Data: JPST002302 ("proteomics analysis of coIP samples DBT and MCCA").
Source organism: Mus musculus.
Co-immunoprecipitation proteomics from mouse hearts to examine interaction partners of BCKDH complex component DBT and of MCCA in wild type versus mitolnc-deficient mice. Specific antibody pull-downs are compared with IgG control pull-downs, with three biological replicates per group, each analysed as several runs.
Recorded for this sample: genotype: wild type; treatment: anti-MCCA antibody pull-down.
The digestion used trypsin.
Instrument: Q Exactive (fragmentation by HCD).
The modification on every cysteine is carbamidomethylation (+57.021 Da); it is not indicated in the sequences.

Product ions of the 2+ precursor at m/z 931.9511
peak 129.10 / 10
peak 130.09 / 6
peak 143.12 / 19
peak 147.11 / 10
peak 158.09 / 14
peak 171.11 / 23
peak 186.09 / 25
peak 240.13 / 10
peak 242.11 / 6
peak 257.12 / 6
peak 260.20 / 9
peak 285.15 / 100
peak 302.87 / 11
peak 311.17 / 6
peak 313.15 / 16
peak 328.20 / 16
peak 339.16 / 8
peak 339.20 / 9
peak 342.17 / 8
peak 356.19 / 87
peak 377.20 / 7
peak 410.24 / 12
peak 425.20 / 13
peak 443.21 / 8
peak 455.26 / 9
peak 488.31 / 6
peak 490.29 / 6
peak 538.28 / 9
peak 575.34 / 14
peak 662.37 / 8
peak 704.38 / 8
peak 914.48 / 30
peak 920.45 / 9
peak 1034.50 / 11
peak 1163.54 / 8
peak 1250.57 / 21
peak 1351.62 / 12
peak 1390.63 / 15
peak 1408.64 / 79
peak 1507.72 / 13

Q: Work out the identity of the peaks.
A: 147.11 (y1); 260.20 (y2); 488.31 (y4); 575.34 (y5); 704.38 (y6); 920.45 (y8); 1034.50 (y9); 1163.54 (y10); 1250.57 (y11); 1351.62 (y12); 1408.64 (y13); 1507.72 (y14); 171.11 (b2); 285.15 (b3); 356.19 (b4); 455.26 (b5); 129.10 (y1-H2O); 130.09 (y1-NH3); 1390.63 (y13-H2O); 339.16 (b4-NH3); 143.12 (a2); 328.20 (a4); 158.09 (int(NA-CO)); 186.09 (int(NA))

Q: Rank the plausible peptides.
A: AVNAVGTSENSQ(deam)ESEVIK
Est. probability: 0.90
Could also be: AVNAVGTSEN(deam)SQESEVIK - 0.05
The doubt is over which residue is modified.